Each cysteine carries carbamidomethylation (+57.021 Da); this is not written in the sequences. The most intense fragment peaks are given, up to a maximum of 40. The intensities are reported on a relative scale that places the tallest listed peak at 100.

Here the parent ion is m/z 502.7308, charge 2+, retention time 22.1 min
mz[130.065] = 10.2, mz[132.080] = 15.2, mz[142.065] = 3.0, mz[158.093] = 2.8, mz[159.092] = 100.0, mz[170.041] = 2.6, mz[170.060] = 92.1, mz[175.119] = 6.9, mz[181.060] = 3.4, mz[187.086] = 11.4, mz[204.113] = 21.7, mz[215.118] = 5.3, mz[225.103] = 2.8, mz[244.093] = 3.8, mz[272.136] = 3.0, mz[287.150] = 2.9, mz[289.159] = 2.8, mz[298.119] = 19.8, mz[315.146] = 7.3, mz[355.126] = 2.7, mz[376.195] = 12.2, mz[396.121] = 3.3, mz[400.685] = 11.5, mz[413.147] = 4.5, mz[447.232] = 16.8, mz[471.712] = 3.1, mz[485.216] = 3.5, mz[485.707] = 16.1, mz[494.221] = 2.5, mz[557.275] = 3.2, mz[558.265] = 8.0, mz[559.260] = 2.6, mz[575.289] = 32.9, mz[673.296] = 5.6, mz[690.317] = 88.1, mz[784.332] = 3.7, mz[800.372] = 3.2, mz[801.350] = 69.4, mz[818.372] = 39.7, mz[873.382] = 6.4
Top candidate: WQDQASNR
Chance of being right: 99%
PTMs: none | Molecular formula: C41H61N15O15 | Calculated monoisotopic mass: 1003.4472 Da | Matched intensity: 68% | Backbone bonds with an ion: 7 of 7 | Source protein: Tardigrade-unique protein with predicted mitochondria targeting peptide 3 (ATPM3, A0A0E3VIU6) | Neutral mass: 1003.447 Da
Labelled peaks: 175.119 = y1; 289.159 = y2; 376.195 = y3; 447.232 = y4; 575.289 = y5; 690.317 = y6; 818.372 = y7; 315.146 = b2; 158.093 = y1-NH3; 272.136 = y2-NH3; 557.275 = y5-H2O; 558.265 = y5-NH3; 673.296 = y6-NH3; 800.372 = y7-H2O; 801.350 = y7-NH3; 400.685 = y7-H2O++; 298.119 = b2-NH3; 413.147 = b3-NH3; 287.150 = a2; 494.221 = parent-NH3++; 244.093 = int QD; 159.092 = imm W

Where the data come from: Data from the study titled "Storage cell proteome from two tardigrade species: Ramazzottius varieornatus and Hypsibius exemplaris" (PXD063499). Species in the dataset: Ramazzottius varieornatus and Hypsibius exemplaris. Sample conditions: material: storage cells; treatment: starved 48 h. Cleaved with trypsin. Acquisition details: instrument Orbitrap Exploris 480, fragmentation HCD.